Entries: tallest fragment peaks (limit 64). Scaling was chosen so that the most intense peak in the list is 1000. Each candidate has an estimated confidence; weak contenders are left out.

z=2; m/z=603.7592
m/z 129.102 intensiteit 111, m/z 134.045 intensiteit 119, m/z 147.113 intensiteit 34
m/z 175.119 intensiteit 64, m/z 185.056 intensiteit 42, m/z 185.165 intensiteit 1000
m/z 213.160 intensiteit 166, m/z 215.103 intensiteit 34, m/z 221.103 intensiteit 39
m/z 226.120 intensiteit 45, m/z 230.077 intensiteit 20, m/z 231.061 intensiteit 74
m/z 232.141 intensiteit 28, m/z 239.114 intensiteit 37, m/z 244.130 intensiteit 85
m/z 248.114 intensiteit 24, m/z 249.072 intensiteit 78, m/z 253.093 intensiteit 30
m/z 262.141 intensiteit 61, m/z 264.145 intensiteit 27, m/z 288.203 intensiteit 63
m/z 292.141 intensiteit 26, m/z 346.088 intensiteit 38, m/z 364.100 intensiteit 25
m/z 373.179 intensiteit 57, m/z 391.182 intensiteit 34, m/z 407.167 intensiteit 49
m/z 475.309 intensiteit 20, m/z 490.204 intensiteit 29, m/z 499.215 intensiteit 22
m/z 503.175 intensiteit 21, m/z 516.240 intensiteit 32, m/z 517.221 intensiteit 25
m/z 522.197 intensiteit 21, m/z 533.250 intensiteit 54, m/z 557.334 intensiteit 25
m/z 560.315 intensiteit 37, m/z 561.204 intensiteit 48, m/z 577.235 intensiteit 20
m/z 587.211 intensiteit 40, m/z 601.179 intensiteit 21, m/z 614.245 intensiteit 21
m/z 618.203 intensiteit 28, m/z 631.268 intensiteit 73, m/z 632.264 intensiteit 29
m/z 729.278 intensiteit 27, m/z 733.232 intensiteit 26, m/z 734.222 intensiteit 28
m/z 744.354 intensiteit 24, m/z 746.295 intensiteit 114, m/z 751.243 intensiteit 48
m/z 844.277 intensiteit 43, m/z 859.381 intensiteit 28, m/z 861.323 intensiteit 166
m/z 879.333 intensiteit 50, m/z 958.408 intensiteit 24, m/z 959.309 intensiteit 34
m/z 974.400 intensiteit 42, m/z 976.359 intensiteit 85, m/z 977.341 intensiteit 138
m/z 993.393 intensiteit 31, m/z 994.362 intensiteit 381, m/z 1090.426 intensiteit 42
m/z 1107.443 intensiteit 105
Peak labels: 134.045 -> y1+ +D; 249.072 -> y2+ +D; 364.100 -> y3+ +N[+0.9840]; 751.243 -> y7+; 879.333 -> y8+ +K; 994.362 -> y9+ +D; 1107.443 -> y10+ +I; 213.160 -> b2+ +VI; 557.334 -> b5+ +DKT; 231.061 -> y2-H2O+; 346.088 -> y3-H2O+; 733.232 -> y7-H2O+; 861.323 -> y8-H2O+; 976.359 -> y9-H2O+; 977.341 -> y9-NH3+; 1090.426 -> y10-NH3+; 185.165 -> a2+; 230.077 -> ND internal; 244.130 -> DK internal
Top hit: VIDKTGNDN[+0.9840]DD
How sure: 90%
Other possibilities: VIDKTGN[+0.9840]DNDD (prob. 10%)
Modifications: deamidation on N9
Chemical formula: C47H75N13O24
Calculated mass: 1205.5048 Da
Share of listed intensity explained: 61%
Bonds covered: 8 of 10
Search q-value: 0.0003
Order taken from the database: G6-D8

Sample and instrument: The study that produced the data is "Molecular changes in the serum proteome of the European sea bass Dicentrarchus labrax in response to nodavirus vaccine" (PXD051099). The sample originates from Dicentrarchus labrax. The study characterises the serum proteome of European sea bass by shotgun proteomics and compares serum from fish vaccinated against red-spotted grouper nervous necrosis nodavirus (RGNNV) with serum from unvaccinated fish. Sample details: material: blood serum. The proteins had been digested by trypsin. The instrument in this experiment was Orbitrap Exploris 480.